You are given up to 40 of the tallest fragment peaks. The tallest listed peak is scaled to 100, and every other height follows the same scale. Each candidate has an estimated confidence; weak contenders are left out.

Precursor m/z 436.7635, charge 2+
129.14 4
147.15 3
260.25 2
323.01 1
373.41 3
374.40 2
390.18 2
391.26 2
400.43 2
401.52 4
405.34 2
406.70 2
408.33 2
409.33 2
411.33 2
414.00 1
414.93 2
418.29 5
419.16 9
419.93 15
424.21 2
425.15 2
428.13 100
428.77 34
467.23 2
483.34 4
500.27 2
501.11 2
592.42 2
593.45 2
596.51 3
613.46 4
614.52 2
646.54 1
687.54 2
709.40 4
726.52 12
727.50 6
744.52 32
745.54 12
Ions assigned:
428.13,p-H2O++
744.52,y7
726.52,b7
745.54,y7 iso1
613.46,b6
709.40,b7-NH3
483.34,b5-NH3
129.14,y1-H2O
147.15,y1
373.41,y3
596.51,b6-NH3
260.25,y2
500.27,b5
614.52,b6 iso1
Putative peptide: KGANEILK
ID confidence: 98%
Mods: none; Elemental formula: C38H69N11O12; Calculated monoisotopic mass: 871.5127 Da; Precursor neutral mass: 871.512 Da; Order not shown by the fragments: G2-E5

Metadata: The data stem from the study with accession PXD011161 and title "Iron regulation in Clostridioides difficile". Sample source (organism): Clostridioides difficile 050-P50-2011. The study examines how Clostridioides difficile adapts to iron limitation and what role the ferric uptake regulator Fur plays, using transcriptomics, proteomics and metabolomics. Wild type and a fur mutant were grown in minimal medium with low (0.2 µM) or high (15 µM) iron and harvested in exponential phase. Recorded for this sample: material: cells (cytoplasmic proteome); genotype: wild type; treatment: high iron; dose: 15 µM iron; time: exponential growth phase; medium: Clostridium difficile minimal medium (CDMM). Digestion of the proteins employed trypsin. Precursors were fragmented using CID; instrument: LTQ Orbitrap Elite. Fragment m/z values are accurate only to about 0.5.